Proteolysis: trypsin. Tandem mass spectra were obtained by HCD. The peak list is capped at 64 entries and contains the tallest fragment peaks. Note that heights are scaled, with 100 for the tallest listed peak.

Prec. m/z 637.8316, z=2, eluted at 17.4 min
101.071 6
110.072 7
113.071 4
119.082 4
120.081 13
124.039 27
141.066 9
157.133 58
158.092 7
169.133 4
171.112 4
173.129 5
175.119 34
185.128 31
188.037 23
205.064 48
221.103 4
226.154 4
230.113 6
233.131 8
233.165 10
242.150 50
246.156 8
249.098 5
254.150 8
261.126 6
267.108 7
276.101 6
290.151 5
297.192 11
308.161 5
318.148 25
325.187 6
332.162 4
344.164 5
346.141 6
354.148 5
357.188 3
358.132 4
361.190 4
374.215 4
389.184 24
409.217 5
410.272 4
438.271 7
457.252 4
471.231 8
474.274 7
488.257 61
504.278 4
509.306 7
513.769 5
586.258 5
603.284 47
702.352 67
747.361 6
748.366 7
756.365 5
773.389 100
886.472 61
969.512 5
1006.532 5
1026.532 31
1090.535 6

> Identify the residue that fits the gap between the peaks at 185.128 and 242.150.
The separation is 57.022, consistent with glycine (G) at residue mass 57.021.

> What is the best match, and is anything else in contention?
ALGM(+15.99)LAVDNQAR, secure, 99%

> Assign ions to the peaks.
175.119	y1 +R
246.156	y2 +A
374.215	y3 +Q
488.257	y4 +N
603.284	y5 +D
702.352	y6 +V
773.389	y7 +A
886.472	y8 +L
1090.535	y10 +GM(+15.99)
185.128	b2 +AL
242.150	b3 +G
389.184	b4 +M(+15.99)
158.092	y1-NH3
357.188	y3-NH3
471.231	y4-NH3
586.258	y5-NH3
756.365	y7-NH3
969.512	y9-CH4SO
1026.532	y10-CH4SO
325.187	b4-CH4SO
438.271	b5-CH4SO
509.306	b6-CH4SO
157.133	a2
361.190	a4
171.112	LG internal
205.064	GM(+15.99) internal
233.131	M(+15.99)L-CO internal
261.126	M(+15.99)L internal
318.148	LGM(+15.99) internal
332.162	M(+15.99)LA internal
358.132	DNQ internal
101.071	Imm-Q

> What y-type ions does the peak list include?
y1, y2, y3, y4, y5, y6, y7, y8 and y10.